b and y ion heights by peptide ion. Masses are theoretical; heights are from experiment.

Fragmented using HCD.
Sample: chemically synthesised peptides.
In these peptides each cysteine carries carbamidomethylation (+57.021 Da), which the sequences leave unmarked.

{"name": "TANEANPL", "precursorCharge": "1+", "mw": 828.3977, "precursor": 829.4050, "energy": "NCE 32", "masses": [173.092, 229.155, 287.135, 343.198, 416.178, 487.215, 601.258], "heights": [16, 100, 32, 35, 39, 39, 19], "annotation": ["b2", "y2", "b3", "y3", "b4", "b5", "b6"]}

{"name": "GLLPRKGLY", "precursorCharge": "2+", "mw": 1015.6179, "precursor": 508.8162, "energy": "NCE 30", "masses": [171.113, 182.081, 284.197, 295.165, 333.227, 361.737, 367.221, 418.279, 423.763, 636.383, 665.446, 722.467, 733.436, 835.551, 846.520], "heights": [28, 15, 8, 2, 5, 2, 35, 7, 38, 3, 8, 3, 100, 5, 20], "annotation": ["b2", "y1", "b3", "y2", "b6 2+", "b7 2+", "y6 2+", "b8 2+", "y7 2+", "y5", "b6", "b7", "y6", "b8", "y7"]}

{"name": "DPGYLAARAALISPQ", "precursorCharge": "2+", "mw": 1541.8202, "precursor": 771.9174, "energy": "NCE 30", "masses": [147.076, 213.087, 244.129, 270.108, 331.161, 433.172, 458.238, 493.756, 546.256, 550.298, 617.293, 855.505, 926.542, 986.505, 997.579, 1099.589, 1110.663, 1212.674, 1273.726, 1299.706, 1330.748], "heights": [19, 3, 100, 8, 42, 4, 1, 4, 4, 3, 2, 1, 3, 6, 8, 11, 9, 25, 1, 27, 1], "annotation": ["y1", "b2", "y2", "b3", "y3", "b4", "b9 2+", "b10 2+", "b5", "b11 2+", "b6", "y8", "y9", "b10", "y10", "b11", "y11", "b12", "y12", "b13", "y13"]}

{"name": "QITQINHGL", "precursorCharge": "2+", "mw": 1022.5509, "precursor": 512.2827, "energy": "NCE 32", "masses": [132.102, 189.123, 242.150, 326.182, 341.188, 343.198, 391.711, 440.225, 446.735, 471.256, 553.309, 681.368, 782.416, 895.500], "heights": [4, 8, 20, 92, 3, 16, 8, 64, 14, 2, 64, 31, 100, 6], "annotation": ["y1", "y2", "b2", "y3", "y6 2+", "b3", "y7 2+", "y4", "b8 2+", "b4", "y5", "y6", "y7", "y8"]}

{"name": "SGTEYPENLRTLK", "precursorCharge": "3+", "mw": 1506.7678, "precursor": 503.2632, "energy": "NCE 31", "masses": [145.061, 147.113, 246.108, 260.197, 361.245, 372.740, 375.151, 437.261, 485.788, 517.346, 567.319, 630.430, 631.841, 681.338, 682.364, 710.875, 744.473, 873.515, 970.568, 1133.631], "heights": [10, 11, 5, 2, 2, 3, 2, 2, 100, 4, 73, 3, 22, 1, 12, 9, 10, 6, 22, 2], "annotation": ["b2", "y1", "b3", "y2", "y3", "y6 2+", "b4", "y7 2+", "y8 2+", "y4", "y9 2+", "y5", "y10 2+", "b12 2+", "y11 2+", "y12 2+", "y6", "y7", "y8", "y9"]}

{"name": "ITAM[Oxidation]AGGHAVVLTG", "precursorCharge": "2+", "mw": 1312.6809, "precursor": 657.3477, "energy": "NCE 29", "masses": [177.087, 215.139, 286.176, 290.171, 378.179, 389.239, 413.697, 433.212, 463.232, 504.249, 512.766, 561.270, 569.308, 619.832, 755.350, 826.388, 881.484, 925.456, 1024.524, 1028.519, 1099.556, 1137.609, 1200.604], "heights": [100, 59, 8, 25, 10, 5, 56, 10, 70, 8, 63, 2, 6, 11, 9, 26, 7, 63, 90, 6, 10, 30, 4], "annotation": ["y2", "b2", "b3", "y3", "b8 2+", "y4", "b9 2+", "b4", "b10 2+", "b5", "b11 2+", "b6", "b12 2+", "b13 2+", "b8", "b9", "y10", "b10", "b11", "y11", "y12", "b12", "y13"]}

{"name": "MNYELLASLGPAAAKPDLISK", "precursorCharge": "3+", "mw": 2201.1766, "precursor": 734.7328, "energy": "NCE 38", "masses": [147.113, 234.145, 246.091, 347.229, 409.154, 436.266, 460.313, 471.785, 507.303, 538.197, 555.830, 575.340, 584.340, 640.882, 672.393, 684.398, 719.917, 776.459, 800.488, 814.429, 871.525, 942.562, 1013.599, 1110.652, 1167.673, 1280.757, 1367.789, 1438.826], "heights": [19, 53, 100, 12, 25, 3, 17, 3, 4, 8, 18, 6, 28, 5, 77, 5, 8, 3, 18, 2, 23, 18, 9, 22, 30, 5, 6, 5], "annotation": ["y1", "y2", "b2", "y3", "b3", "y8 2+", "y4", "y9 2+", "y10 2+", "b4", "y11 2+", "y5", "y12 2+", "y13 2+", "y6", "y14 2+", "y15 2+", "y16 2+", "y7", "b16 2+", "y8", "y9", "y10", "y11", "y12", "y13", "y14", "y15"]}

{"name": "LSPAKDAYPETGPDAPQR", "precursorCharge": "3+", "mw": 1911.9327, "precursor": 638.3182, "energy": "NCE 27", "masses": [175.119, 200.619, 201.123, 342.177, 370.688, 400.230, 421.212, 471.267, 534.259, 536.769, 586.294, 587.293, 615.791, 683.347, 740.369, 772.871, 808.389, 841.416, 846.436, 856.916, 900.432, 970.459, 1067.512, 1072.531, 1173.579, 1230.575], "heights": [9, 2, 36, 92, 33, 35, 36, 53, 86, 3, 18, 3, 12, 94, 76, 9, 3, 65, 49, 100, 17, 17, 31, 16, 6, 10], "annotation": ["y1", "y3 2+", "b2", "y6 2+", "y7 2+", "y3", "y8 2+", "y4", "y10 2+", "b10 2+", "y5", "b11 2+", "y11 2+", "y6", "y7", "y14 2+", "y15 2+", "y8", "b8", "y16 2+", "y17 2+", "y9", "y10", "b10", "b11", "y11"]}

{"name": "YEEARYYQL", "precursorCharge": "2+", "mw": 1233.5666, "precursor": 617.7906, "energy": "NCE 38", "masses": [132.102, 260.160, 293.113, 422.156, 649.294, 742.388, 812.357, 813.425, 942.468, 975.421, 1071.510, 1103.479], "heights": [33, 7, 45, 9, 50, 11, 43, 46, 100, 27, 55, 9], "annotation": ["y1", "y2", "b2", "b3", "b5", "y5", "b6", "y6", "y7", "b7", "y8", "b8"]}

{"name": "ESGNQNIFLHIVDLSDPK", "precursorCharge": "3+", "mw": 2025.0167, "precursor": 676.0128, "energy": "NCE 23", "masses": [217.082, 244.166, 359.193, 388.146, 446.225, 512.277, 516.205, 559.309, 568.819, 570.775, 627.317, 642.353, 674.336, 698.895, 734.365, 743.332, 755.917, 773.404, 790.907, 819.946, 876.968, 886.488, 891.936, 905.478, 948.994, 1023.547], "heights": [7, 71, 2, 2, 3, 16, 2, 6, 15, 2, 5, 100, 21, 25, 2, 2, 54, 11, 2, 22, 5, 5, 21, 23, 3, 2], "annotation": ["b2", "y2", "y3", "b4", "y4", "y9 2+", "b5", "y5", "y10 2+", "b10 2+", "b11 2+", "y11 2+", "y6", "y12 2+", "b13 2+", "b7", "y13 2+", "y7", "b14 2+", "y14 2+", "y15 2+", "y8", "b16 2+", "y16 2+", "y17 2+", "y9"]}